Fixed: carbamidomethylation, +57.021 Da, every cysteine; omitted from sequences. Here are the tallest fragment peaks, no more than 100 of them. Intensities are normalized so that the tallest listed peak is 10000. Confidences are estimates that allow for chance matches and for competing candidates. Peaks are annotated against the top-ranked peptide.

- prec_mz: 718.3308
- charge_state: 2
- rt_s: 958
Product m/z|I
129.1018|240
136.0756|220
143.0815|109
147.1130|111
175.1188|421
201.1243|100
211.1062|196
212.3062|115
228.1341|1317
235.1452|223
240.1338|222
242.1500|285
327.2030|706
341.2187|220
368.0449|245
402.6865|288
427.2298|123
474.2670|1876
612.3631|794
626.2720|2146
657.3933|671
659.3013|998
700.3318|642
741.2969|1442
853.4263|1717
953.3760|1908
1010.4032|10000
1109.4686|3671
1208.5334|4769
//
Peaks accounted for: y(1) (175.1188), y(5) (626.2720), y(6) (741.2969), y(8) (953.3760), y(9) (1010.4032), y(10) (1109.4686), y(11) (1208.5334), b(2) (228.1341), b(3) (327.2030), b(2)-NH3 (211.1062), imm Y (136.0756)
Leading candidate: VQVVGPDDGYCAR
Conf.: good, 90%
Modifications: only the fixed ones; Elemental formula: C60H94N18O21S; Precursor mass error: -6.3 ppm; Matched intensity: 75%; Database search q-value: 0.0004; Protein's organism: Chlamydomonas reinhardtii

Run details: The sample derives from Chlamydomonas reinhardtii. Sample details: material: cells, membrane-enriched pellet; treatment: UV-B; time: 16 h; medium: High Salt Medium. Peptides were generated by digestion with trypsin. Spectra were acquired on Q Exactive HF.